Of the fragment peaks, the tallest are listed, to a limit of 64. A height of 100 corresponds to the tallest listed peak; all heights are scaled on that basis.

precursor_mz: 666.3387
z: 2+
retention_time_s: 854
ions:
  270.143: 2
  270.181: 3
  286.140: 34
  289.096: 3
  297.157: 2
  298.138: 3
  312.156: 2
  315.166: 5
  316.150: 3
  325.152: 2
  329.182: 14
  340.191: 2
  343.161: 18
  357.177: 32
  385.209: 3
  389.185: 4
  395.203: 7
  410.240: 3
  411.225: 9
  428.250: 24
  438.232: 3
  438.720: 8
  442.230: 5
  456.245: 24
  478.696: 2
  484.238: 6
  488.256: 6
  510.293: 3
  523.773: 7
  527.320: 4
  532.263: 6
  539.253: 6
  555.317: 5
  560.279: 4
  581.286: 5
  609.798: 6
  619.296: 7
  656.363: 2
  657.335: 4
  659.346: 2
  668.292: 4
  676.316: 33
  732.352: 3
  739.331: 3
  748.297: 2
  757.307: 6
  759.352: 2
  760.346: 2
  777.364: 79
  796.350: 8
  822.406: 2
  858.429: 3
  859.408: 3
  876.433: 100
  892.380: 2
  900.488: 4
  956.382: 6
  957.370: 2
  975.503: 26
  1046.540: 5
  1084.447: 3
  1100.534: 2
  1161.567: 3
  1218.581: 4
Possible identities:
1. LGDAVVTGSHYGR	very high, 99%
Chemical formula: C57H90N18O19
Precursor error: -0.1 ppm
Matched intensity: 81%
Cleavages seen: 11 of 12
Protein match: Translation initiation factor IF-2 (infB, Q1DAM6)
Residues: 774-786
Identified fragments:
y3+ 395.203
y4+ 532.263
y5+ 619.296
y6+ 676.316
y7+ 777.364
y7++ 389.185
y8+ 876.433
y8++ 438.720
y9+ 975.503
y9++ 488.256
y10+ 1046.540
y10++ 523.773
y11+ 1161.567
y11++ 581.286
y12+ 1218.581
y12++ 609.798
b3+ 286.140
b4+ 357.177
b5+ 456.245
b6+ 555.317
b7+ 656.363
b11+ 1100.534
y7-H2O+ 759.352
y8-H2O+ 858.429
y8-NH3+ 859.408
b5-H2O+ 438.232
a4+ 329.182
a5+ 428.250
a6+ 527.320
precursor-H2O++ 657.335
int(AVV) 270.181
int(GDAV) 343.161
int(DAVV) 385.209
Further peaks fit a co-eluting peptide: ISDPAPATC[Carbamidomethyl]GAC[Carbamidomethyl]GAEGSM[Oxidation]TK, charge 3, m/z 666.28; its peaks: b3+ 316.150, b5+ 484.238, y5+ 539.253, y6+ 668.292, y7+ 739.331, y8+ 796.350, y9+ 956.382, y11+ 1084.447

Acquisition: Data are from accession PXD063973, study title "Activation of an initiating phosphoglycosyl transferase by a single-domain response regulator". The sample under study is from Myxococcus xanthus DK 1622. Digestion of the proteins employed trypsin. Fragment spectra were generated by HCD and measured on Orbitrap Exploris 480.